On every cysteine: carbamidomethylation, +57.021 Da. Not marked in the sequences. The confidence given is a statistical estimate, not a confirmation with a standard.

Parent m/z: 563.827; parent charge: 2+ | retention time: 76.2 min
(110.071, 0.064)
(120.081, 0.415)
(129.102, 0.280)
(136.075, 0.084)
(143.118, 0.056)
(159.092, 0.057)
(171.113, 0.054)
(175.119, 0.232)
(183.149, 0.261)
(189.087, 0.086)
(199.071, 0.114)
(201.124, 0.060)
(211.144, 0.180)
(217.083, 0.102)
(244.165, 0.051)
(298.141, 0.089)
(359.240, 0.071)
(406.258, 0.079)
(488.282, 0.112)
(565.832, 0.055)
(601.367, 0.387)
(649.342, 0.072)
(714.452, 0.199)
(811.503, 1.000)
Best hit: DTVPLIELAR
Confidence: 0.99
Other contenders: none
Monoisotopic mass: 1125.6394 Da | Share of listed intensity explained: 71% | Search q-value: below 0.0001 | Protein's organism: Solanum lycopersicum | Order not shown by the fragments: D1-T2, L8-A9
Fragment annotation:
m/z 175.119: y1
m/z 359.240: y3
m/z 488.282: y4
m/z 601.367: y5
m/z 714.452: y6
m/z 811.503: y7
m/z 406.258: y7²⁺
m/z 217.083: b2
m/z 199.071: b2-H2O
m/z 298.141: b3-H2O
m/z 189.087: a2
m/z 183.149: int(PL-CO)
m/z 201.124: int(TV)
m/z 211.144: int(PL)

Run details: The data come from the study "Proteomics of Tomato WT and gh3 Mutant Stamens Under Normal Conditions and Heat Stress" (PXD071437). Sample species: Solanum lycopersicum. Sample details: strain: Micro-Tom; material: stamens from 10 mm floral buds. The digest was prepared with trypsin. Acquired on Q Exactive.